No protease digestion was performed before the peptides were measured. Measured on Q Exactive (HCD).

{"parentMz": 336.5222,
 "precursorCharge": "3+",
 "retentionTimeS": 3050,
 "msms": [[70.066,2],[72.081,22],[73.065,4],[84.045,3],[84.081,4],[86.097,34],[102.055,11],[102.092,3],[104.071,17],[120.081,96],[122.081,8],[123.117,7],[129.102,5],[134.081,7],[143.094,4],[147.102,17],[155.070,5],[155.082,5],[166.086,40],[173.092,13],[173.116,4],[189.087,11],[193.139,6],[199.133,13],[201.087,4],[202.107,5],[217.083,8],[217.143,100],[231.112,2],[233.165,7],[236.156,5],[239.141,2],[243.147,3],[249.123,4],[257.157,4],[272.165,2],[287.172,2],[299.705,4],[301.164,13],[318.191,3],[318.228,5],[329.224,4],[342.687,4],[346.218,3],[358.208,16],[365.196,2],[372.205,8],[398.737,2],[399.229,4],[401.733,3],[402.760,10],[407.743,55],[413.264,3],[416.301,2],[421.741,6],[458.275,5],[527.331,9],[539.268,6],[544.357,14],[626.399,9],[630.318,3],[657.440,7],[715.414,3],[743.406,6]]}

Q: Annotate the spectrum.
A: 166.086 = y1, 217.083 = b2, 173.092 = b3²⁺, 630.318 = b5, 743.406 = b6, 372.205 = b6²⁺, 421.741 = b7²⁺, 189.087 = a2, 715.414 = a6, 527.331 = internal-KREL, 72.081 = imm V, 84.045 = imm E-H2O, 84.081 = imm K-NH3, 86.097 = imm L/I, 102.055 = imm E, 120.081 = imm F

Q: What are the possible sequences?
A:
- SEKRELVF (95%)

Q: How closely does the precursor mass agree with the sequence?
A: Using the theoretical m/z of 336.5222, one obtains an error of 0.0 ppm.

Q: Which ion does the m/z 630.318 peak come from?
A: m/z 630.318 represents b5, namely the first 5 residues (SEKRE), charge 1+.